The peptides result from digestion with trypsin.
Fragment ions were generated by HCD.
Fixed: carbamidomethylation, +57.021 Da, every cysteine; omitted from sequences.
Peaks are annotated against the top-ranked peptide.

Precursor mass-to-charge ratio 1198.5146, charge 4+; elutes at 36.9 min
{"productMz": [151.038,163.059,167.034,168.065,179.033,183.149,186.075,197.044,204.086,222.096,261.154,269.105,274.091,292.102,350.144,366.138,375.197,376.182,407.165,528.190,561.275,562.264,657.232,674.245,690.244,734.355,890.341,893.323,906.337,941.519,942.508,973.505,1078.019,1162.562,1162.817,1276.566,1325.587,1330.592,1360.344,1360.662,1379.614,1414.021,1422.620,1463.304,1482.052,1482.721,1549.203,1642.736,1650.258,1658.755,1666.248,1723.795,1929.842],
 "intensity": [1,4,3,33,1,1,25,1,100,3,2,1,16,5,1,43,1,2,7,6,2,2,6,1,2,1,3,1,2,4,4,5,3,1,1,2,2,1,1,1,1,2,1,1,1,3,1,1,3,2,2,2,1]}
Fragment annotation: -
Proposed sequence: no confident match
Measured neutral mass: 4790.029 Da